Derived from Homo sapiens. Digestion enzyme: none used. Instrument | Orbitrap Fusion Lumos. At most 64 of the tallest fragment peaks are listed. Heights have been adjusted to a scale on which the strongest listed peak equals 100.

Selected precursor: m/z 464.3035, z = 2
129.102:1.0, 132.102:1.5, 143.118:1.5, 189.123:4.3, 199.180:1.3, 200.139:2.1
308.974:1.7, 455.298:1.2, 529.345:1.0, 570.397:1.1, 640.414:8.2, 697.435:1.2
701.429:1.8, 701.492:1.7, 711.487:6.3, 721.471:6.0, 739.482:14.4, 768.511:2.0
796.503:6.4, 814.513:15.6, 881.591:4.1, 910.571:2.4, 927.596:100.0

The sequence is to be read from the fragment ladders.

The precursor ion (m/z 464.3035, charge 2+) has a neutral mass of 926.592 Da.

y ions, from the C-terminus, starting at water plus a proton (19.018):
y1 132.102: +113.084 = L/I
y2 189.123: +57.021 = G
y 701.429: +512.306 = a gap of unknown composition
y 814.513: +113.084 = L/I
What is left from the last y ion to MH+: 113.09 = L/I

The b series goes from the N-terminus, and its starting value is a proton (1.007):
b 640.414: +639.407 = a gap of unknown composition
b 739.482: +99.068 = V
b 796.503: +57.021 = G
Remaining mass between the last b ion and MH+ - H2O: 113.09 = L/I

From b 640.414, y 701.429 and the neutral mass: 413.24 = a gap of unknown composition

Combined: LL[413.24]VGL. These steps give only the mass of each gap. L is written for L/I.

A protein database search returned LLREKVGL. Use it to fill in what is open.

413.24 = REK (calculated 413.239)
Total: 926.591 Da calculated, 926.592 Da from the precursor.

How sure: 0.99
Ions assigned:
  927.60 precursor
  814.51 y_7
  739.48 b_6
  640.41 b_5
  796.50 b_7
  711.49 a_6
  721.47 b_6-H2O
  189.12 y_2
  768.51 a_7
  701.43 y_6
  132.10 y_1
  199.18 a_2
  455.30 precursor-H2O++